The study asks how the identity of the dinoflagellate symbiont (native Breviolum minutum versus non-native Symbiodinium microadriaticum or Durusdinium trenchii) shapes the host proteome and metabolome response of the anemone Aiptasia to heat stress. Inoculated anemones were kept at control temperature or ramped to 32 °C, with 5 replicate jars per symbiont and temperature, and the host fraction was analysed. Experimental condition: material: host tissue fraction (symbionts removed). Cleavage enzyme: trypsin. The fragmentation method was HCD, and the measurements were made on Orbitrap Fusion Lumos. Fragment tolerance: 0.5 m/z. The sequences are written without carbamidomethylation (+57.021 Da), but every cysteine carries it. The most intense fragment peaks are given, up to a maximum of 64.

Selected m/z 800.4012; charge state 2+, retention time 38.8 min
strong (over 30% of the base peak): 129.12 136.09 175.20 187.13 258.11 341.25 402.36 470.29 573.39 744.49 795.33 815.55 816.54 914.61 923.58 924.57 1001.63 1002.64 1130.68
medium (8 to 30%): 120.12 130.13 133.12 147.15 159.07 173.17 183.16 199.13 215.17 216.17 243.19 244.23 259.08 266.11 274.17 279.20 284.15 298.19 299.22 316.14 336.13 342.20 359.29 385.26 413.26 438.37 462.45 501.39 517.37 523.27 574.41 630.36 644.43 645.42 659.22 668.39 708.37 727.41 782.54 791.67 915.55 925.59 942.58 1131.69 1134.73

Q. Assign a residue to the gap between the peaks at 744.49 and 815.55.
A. The two peaks differ by 71.06; this matches alanine (A), residue mass 71.04.

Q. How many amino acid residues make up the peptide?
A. Length: 15 residues.

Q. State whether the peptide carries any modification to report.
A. Yes, it has cyclisation to pyroglutamate on the N-terminus.

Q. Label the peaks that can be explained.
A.
- y1 +R, 175.20
- y2 +V, 274.17
- y3 +K, 402.36
- y4 +D, 517.37
- y6 +NL, 744.49
- y7 +A, 815.55
- y8 +V, 914.61
- y9 +S, 1001.63
- y9^2, 501.39
- y10 +E, 1130.68
- b3 +[-17.0265]-QTA, 284.15
- b4 +G, 341.25
- b5 +E, 470.29
- b3-H2O, 266.11
- b7-H2O, 668.39
- y5 or y11^2, 630.36
- parent-H2O^2, 791.67
- y7 13C, 816.54
- y8 13C, 915.55
- y9 13C, 1002.64
- y10 13C, 1131.69

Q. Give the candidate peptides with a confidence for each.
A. [-17.0265]-QTAGEESVANLDKVR
Estimated probability: 99%

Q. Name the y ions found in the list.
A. y1, y2, y3, y4, y6, y7, y8, y9 and y10.

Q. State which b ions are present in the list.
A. b3, b4 and b5.

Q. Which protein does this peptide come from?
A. Succinate dehydrogenase [ubiquinone] flavoprotein subunit, mitochondrial (A0A913WVK5), residues 486 to 500.